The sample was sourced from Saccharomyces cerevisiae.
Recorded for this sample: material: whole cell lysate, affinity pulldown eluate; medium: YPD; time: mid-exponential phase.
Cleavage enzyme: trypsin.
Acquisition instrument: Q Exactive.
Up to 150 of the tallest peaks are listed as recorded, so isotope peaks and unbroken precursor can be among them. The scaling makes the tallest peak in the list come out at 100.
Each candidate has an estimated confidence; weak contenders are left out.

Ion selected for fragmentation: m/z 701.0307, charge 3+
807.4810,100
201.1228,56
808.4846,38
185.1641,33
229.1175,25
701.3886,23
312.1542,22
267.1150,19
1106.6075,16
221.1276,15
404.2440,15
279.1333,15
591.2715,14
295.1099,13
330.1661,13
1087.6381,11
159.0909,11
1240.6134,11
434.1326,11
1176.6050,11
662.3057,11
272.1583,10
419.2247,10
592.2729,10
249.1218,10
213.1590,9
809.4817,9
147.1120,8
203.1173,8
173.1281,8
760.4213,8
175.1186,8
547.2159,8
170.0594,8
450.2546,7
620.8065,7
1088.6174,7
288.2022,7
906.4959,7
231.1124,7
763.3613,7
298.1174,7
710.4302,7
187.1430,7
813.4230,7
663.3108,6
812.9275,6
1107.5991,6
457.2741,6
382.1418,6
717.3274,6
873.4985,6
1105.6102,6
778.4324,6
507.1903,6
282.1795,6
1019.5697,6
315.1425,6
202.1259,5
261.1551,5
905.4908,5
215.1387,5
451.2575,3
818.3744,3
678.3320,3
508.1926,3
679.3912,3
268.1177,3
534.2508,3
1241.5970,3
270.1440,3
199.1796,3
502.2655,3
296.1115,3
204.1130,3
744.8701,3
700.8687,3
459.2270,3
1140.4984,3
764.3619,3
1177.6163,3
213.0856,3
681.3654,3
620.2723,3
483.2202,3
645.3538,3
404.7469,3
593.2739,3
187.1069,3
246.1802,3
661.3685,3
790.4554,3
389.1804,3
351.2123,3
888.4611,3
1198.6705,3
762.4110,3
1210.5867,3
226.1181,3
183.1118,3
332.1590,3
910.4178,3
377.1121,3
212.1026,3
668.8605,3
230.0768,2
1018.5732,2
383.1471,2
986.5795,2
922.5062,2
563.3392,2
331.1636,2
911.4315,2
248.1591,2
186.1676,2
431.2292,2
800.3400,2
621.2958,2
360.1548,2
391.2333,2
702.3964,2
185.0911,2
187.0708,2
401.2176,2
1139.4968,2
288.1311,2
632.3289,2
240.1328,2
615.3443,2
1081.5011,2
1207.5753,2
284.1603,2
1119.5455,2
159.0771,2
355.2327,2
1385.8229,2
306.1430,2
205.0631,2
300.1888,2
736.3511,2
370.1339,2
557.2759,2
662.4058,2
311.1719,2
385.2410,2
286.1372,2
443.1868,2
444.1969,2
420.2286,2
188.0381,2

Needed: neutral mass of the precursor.
A neutral mass of 2100.070 Da follows from (m/z − 1.00728) × 3.

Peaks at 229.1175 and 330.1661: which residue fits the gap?
The spacing comes out at 101.0486. That corresponds to threonine (T), residue mass 101.0477.

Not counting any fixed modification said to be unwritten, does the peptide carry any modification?
Affirmative: oxidation on M10.

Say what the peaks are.
y(1) 147.11, y(2) 246.18, y(4) 457.27, y(6) 710.43, y(7) 807.48, y(7) 2+ 404.24, y(8) 922.51, y(11) 1240.61, y(11) 2+ 620.81, y(14) 2+ 762.41, y(15) 2+ 812.93, b(2) 229.12, b(3) 330.17, y(7)-NH3 790.46, y(8)-NH3 905.49, y(11)-CH4SO 1176.61, b(3)-H2O 312.15, b(4)-H2O 459.23, a(2) 201.12, int(TGL) 272.16, int(FTG-H2O) 288.13, int(FTG) 306.14, int(PNV) 311.17, int(PPR) 351.21, int(M[Oxidation]ND) 377.11, int(TGLI) 385.24, int(FTGL) 419.22, int(LIGM[Oxidation]) 431.23, int(GM[Oxidation]ND) 434.13, a(2) iso1 202.13, y(7) 2+ iso1 404.75, int(FTGL) iso1 420.23, y(7) iso1 808.48, y(7) iso2 809.48, y(15) 2+ iso1 813.42, y(11)-CH4SO iso1 1177.62

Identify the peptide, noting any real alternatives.
DLTFTGLIGM[Oxidation]NDPPRPNVK - high
Probable co-eluting peptide: M[Oxidation]FSLQDVITTTK, charge 2, m/z 700.36; its peaks: y(2) 248.16, b(2) 295.11, b(3) 382.14, y(4) 450.25, y(5) 563.34, y(6) 662.41, y(9) 1018.57, y(10) 1105.61